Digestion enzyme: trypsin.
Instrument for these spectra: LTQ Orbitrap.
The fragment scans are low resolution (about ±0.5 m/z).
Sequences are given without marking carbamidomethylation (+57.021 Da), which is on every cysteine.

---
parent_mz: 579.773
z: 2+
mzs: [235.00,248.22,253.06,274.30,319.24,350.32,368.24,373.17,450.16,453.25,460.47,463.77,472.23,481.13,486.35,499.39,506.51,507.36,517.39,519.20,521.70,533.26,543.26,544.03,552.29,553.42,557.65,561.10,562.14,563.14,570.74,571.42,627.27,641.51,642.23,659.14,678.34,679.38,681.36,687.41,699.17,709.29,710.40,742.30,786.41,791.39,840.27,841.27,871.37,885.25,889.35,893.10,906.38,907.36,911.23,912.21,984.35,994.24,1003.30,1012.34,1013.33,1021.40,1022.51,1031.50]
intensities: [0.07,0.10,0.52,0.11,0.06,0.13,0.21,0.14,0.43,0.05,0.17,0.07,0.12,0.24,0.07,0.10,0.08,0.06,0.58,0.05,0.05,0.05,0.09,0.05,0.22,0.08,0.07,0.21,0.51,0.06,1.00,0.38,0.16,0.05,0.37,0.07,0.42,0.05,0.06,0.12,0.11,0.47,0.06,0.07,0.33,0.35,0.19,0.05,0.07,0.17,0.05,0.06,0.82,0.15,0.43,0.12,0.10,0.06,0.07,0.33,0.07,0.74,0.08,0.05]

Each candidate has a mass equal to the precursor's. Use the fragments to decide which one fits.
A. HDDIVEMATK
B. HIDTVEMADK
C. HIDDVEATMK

HDDIVEMATK, choice A. Per candidate, the matched b and y ions number 16 for A, 4 for B and 7 for C.

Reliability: confident, 99%
Ions assigned: 570.74: prec-H2O^2, 906.38: y8, 1021.40: y9, 253.06: b2, 562.14: b5-H2O or y5-NH3, 709.29: b6, 911.23: b8, 450.16: y4, 678.34: y6, 791.39: y7, 1012.34: b9, 481.13: b4, 368.24: b3, 840.27: b7, 907.36: y8+i, 912.21: b8+i, 248.22: y2, 984.35: a9, 1022.51: y9+i, 235.00: b2-H2O, 1013.33: b9+i, 710.40: b6+i, 319.24: y3, 679.38: y6+i, 453.25: a4, 841.27: b7+i, 889.35: y8-NH3